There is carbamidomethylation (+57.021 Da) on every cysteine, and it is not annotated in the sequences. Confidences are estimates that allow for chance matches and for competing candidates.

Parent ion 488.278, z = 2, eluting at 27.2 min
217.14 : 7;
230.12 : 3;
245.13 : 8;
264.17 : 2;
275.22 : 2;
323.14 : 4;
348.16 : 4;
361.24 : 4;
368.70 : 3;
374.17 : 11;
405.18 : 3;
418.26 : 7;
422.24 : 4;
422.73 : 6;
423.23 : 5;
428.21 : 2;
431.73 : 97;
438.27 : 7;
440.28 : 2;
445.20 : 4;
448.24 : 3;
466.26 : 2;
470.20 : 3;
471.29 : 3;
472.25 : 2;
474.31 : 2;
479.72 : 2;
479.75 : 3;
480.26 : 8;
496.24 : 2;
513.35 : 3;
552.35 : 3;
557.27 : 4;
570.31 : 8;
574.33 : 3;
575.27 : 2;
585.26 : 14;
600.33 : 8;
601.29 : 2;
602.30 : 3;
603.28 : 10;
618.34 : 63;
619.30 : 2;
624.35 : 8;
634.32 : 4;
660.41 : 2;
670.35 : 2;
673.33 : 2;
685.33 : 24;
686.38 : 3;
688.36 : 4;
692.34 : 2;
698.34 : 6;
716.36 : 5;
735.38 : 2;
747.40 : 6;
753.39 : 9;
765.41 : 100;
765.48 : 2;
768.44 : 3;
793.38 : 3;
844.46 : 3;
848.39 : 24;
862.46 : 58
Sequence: IPFEAGTLK
Probability: 99%
Calculated mass: 974.5437 Da | Share of listed intensity explained: 65% | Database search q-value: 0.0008 | Observed mass: 974.541 Da
Peak assignments:
ion	m/z
y7	765.41
y8^2+	431.73
y6	618.34
y8	862.46
internal PFE	374.17
internal PFEAGT	603.28
y6-18	600.33
y4	418.26
y8-18^2+	422.73
b7-18	698.34
y7-18	747.40
b7	716.36
internal PFEA	445.20
y3	361.24
a7	688.36
y5-18	471.29
y8-18	844.46
internal FEAG	405.18

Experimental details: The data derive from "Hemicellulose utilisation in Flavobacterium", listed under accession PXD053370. This sample is of Flavobacterium sp. F52 origin. Experimental condition: strain: DSM2064 (UW101); material: whole cells; medium: minimal A medium with xyloglucan. The proteins were cleaved with trypsin. Spectra from Orbitrap Fusion.